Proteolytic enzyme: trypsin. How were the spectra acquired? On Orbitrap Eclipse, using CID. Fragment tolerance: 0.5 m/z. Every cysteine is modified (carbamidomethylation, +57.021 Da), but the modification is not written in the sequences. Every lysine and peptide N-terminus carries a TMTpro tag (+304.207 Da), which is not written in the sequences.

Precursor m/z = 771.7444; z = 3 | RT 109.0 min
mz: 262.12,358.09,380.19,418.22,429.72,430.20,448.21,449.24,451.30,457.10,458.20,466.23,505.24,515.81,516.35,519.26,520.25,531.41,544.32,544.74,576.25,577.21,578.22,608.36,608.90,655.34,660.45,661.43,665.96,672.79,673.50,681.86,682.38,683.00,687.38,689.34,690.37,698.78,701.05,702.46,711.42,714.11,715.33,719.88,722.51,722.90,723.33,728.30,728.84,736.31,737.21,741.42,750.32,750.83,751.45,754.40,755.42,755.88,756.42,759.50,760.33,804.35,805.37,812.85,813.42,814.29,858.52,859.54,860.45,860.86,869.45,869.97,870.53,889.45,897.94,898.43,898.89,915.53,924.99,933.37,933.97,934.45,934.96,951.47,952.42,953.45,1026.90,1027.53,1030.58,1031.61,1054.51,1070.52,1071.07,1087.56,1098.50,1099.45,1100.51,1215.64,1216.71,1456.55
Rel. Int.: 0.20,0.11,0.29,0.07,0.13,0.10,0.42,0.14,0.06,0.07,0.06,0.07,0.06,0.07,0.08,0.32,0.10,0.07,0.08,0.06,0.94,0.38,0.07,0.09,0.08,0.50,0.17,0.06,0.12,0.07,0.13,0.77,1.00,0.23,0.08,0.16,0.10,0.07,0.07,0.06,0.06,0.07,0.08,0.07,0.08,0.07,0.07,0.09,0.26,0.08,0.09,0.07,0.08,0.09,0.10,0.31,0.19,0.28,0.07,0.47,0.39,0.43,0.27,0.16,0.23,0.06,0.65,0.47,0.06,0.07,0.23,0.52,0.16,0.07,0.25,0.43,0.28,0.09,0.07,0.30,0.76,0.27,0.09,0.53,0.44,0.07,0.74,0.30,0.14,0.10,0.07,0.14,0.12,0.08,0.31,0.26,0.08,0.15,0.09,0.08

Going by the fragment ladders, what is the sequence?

Precursor m/z 771.7444, charge 3+, neutral mass 2312.211 Da.

y ladder, starting at 19.018 for water plus a proton, read from the C-terminus:
y2 262.12: +243.10 = a gap (could be D + Q, or E + N, or G + W, or R + S, in either order)
y3 448.21: +186.09 = W
y4 519.26: +71.05 = A
y5 576.25: +56.99 = G
y6 689.34: +113.09 = L/I
y7 804.35: +115.01 = D
y8 951.47: +147.12 = F
y9 1098.50: +147.03 = F
From the end of the y ladder to the whole peptide (MH+): 1214.72 = an open gap

b series, N-terminal residue first, counted from a proton (1.007):
b1 418.22: +417.21 = L/I with the terminal +304.21
b2 531.41: +113.19 = L/I
b3 660.45: +129.04 = E
b4 759.50: +99.05 = V
b5 858.52: +99.02 = V
b6 915.53: +57.01 = G
b7 1030.58: +115.05 = D
b8 1087.56: +56.98 = G
b9 1215.64: +128.08 = Q

These singly charged ions give only part of the sequence: LLEVVGDGQFFDLGAW[243.10 Da]. L stands for leucine or isoleucine, which have the same mass.

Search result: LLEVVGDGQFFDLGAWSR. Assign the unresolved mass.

- SR: calculated 243.133, observed 243.10
Its calculated mass is 2312.213 Da, and the precursor gives 2312.211.

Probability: 99%
Ion assignments:
262.12 → y2
418.22 → b1
430.20 → y3-18
448.21 → y3
449.24 → y3 13C
519.26 → y4
520.25 → y4 13C
531.41 → b2
576.25 → y5
577.21 → y5 13C
608.36 → b9^2
660.45 → b3
661.43 → b3 13C
682.38 → b10^2
689.34 → y6
728.30 → y13^2
741.42 → b4-18
755.88 → b11^2
759.50 → b4
804.35 → y7
805.37 → y7 13C
813.42 → b12^2
858.52 → b5
869.97 → b13^2
898.43 → b14^2
915.53 → b6
933.97 → b15^2
951.47 → y8
1026.90 → b16^2
1030.58 → b7
1031.61 → b7 13C
1070.52 → b17^2
1087.56 → b8
1098.50 → y9
1099.45 → y9 13C
1215.64 → b9
1216.71 → b9 13C